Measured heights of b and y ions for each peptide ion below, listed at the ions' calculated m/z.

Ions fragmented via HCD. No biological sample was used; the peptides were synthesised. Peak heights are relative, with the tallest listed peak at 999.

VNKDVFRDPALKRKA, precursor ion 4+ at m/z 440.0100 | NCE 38
214.1186 41 b2
218.1499 64 y2
251.6766 20 y4(2+)
308.2187 88 y5(2+)
342.2136 11 b3
343.7372 109 y6(2+)
374.2510 140 y3
392.2636 852 y7(2+)
434.2664 29 y11(3+)
457.2405 34 b4
487.7563 47 b8(2+)
502.3460 383 y4
515.3071 59 y13(3+)
527.8276 41 y9(2+)
536.2827 57 b9(2+)
553.3214 36 y14(3+)
601.3618 253 y10(2+)
615.4301 441 y5
650.8961 640 y11(2+)
686.4672 311 y6
708.4095 999 y12(2+)
772.4570 62 y13(2+)
783.5200 550 y7
898.5469 39 y8

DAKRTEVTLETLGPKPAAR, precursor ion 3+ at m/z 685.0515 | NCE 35
175.1190 242 y1
187.0713 31 b2
207.6266 16 y4(2+)
246.1561 22 y2
271.6741 28 y5(2+)
315.1663 5 b3
317.1932 30 y3
320.2005 121 y6(2+)
348.7112 453 y7(2+)
351.1825 35 b6(2+)
400.7167 36 b7(2+)
405.2532 194 y8(2+)
414.2459 754 y4
451.2405 136 b8(2+)
455.7771 212 y9(2+)
471.2674 37 b4
507.7826 117 b9(2+)
520.2984 71 y10(2+)
542.3409 87 y5
572.3038 140 b10(2+)
572.3151 140 b5
576.8404 21 y11(2+)
622.8277 88 b11(2+)
627.3643 25 y12(2+)
639.3937 549 y6
676.8984 17 y13(2+)
696.4152 999 y7
701.3577 84 b6
707.8804 14 b13(2+)
741.4197 8 y14(2+)
791.9436 15 y15(2+)
800.4261 76 b7
809.4992 215 y8
820.4543 6 b15(2+)
901.4738 79 b8
910.5469 159 y9
1014.5579 65 b9
1039.5895 85 y10
1143.6005 84 b10
1152.6736 18 y11
1244.6481 33 b11
1357.7322 11 b12
1414.7537 9 b13

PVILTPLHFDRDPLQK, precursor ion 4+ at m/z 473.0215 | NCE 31
147.1128 164 y1
197.1284 649 b2
275.1714 77 y2
310.2125 281 b3
378.7218 67 y6(2+)
385.8683 192 y9(3+)
423.2966 149 b4
455.9140 291 y11(3+)
468.9260 115 b12(3+)
485.3082 553 y4
489.5965 167 y12(3+)
509.7694 220 y8(2+)
524.3442 215 b5
527.2912 45 y13(3+)
538.9716 45 b14(3+)
564.9859 69 y14(3+)
578.2989 571 y9(2+)
634.8409 134 y10(2+)
683.3673 999 y11(2+)
733.8912 743 y12(2+)
756.4363 36 y6
790.4332 609 y13(2+)
846.9752 87 y14(2+)
871.4632 33 y7
1018.5316 86 y8
1155.5906 43 y9

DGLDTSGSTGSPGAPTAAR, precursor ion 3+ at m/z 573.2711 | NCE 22
173.0557 42 b2
258.1505 177 y5(2+)
286.1397 183 b3
370.7061 999 y8(2+)
401.1667 119 b4
414.2221 46 y9(2+)
418.2408 26 y4
502.2144 119 b5
515.2936 669 y5
565.2834 47 y13(2+)
586.3307 41 y6
589.2464 68 b6
608.7994 107 y14(2+)
643.3522 139 y7
659.3233 77 y15(2+)
716.8368 231 y16(2+)
733.2999 30 b8
740.4050 424 y8
773.3788 33 y17(2+)
891.3690 65 b10
978.4011 220 b11
1132.4753 70 b13
1203.5125 58 b14

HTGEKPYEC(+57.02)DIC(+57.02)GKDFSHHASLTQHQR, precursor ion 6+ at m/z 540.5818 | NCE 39
175.1190 652 y1
220.6219 231 y3(2+)
239.1139 429 b2
296.1353 174 b3
303.1775 623 y2
325.6665 60 b6(2+)
335.1750 129 y5(2+)
359.8564 255 y9(3+)
391.7170 40 y6(2+)
425.1779 192 b4
435.2330 167 y7(2+)
440.2365 999 y3
470.7516 207 y8(2+)
521.9186 59 y13(3+)
539.2811 370 y9(2+)
553.2729 123 b5
568.2950 361 y4
607.8105 92 y10(2+)
609.2482 60 b10(2+)
636.9676 56 y16(3+)
651.3265 112 y11(2+)
669.3427 503 y5
724.8607 66 y12(2+)
782.4268 172 y6
869.4588 527 y7
940.4959 487 y8
1077.5548 138 y9

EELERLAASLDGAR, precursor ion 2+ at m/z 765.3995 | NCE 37
175.1190 280 y1
246.1561 8 y2
259.0925 159 b2
303.1775 999 y3
372.1765 36 b3
418.2045 31 y4
501.2191 8 b4
515.2936 159 y10(2+)
531.2885 27 y5
579.8149 16 y11(2+)
618.3206 91 y6
636.3569 208 y12(2+)
657.3203 81 b5
689.3577 144 y7
700.8782 120 y13(2+)
760.3948 243 y8
770.4043 24 b6
841.4414 45 b7
873.4789 210 y9
912.4785 56 b8
999.5106 73 b9
1112.5946 33 b10
1227.6216 456 b11
1284.6431 40 b12
1355.6802 34 b13

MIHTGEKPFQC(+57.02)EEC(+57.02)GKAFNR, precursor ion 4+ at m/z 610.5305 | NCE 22
245.1318 108 b2
382.1907 386 b3
426.7109 100 y7(2+)
483.2384 125 b4
491.2322 70 y8(2+)
507.2674 77 y4
521.2629 35 b9(2+)
548.2415 149 y13(3+)
585.2922 42 b10(2+)
590.9399 46 y14(3+)
635.7688 79 y10(2+)
652.9612 547 y16(3+)
669.3025 68 b6
686.6438 999 y17(3+)
699.7981 44 y11(2+)
729.8289 70 b12(2+)
732.3301 852 y18(3+)
770.0248 68 y19(3+)
794.3502 38 b13(2+)
797.3975 45 b7
821.8587 100 y13(2+)
902.8762 71 b15(2+)

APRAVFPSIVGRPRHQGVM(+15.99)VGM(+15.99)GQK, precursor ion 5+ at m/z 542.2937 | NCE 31
147.1128 165 y1
169.0972 16 b2
248.1555 58 b5(2+)
268.6285 48 y5(2+)
275.1714 29 y2
321.6897 135 b6(2+)
325.1983 27 b3
332.1928 171 y3
370.2161 83 b7(2+)
391.6804 32 y7(2+)
396.2354 75 b4
413.7321 35 b8(2+)
479.2282 229 y4
495.3038 985 b5
536.2497 489 y5
547.9865 39 b15(3+)
548.3191 24 b11(2+)
590.3068 130 y16(3+)
609.6798 290 b17(3+)
626.3697 34 b12(2+)
628.0015 140 y17(3+)
635.3181 270 y6
642.3722 819 b6
642.7026 661 b18(3+)
657.0121 432 y18(3+)
689.3630 999 y19(3+)
691.7144 741 b19(3+)
724.7372 38 b20(3+)
738.3859 54 y20(3+)
743.7444 112 b21(3+)
782.3535 37 y7
826.4570 39 b8

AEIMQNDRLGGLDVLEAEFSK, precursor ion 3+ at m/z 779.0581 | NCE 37
147.1128 319 y1
201.0870 999 b2
234.1448 387 y2
314.1711 343 b3
381.2133 324 y3
510.2558 156 y4
581.2930 313 y5
710.3356 246 y6
823.4196 297 y7
881.9521 115 y16(2+)
922.4880 135 y8
945.9814 131 y17(2+)
1011.5016 138 y18(2+)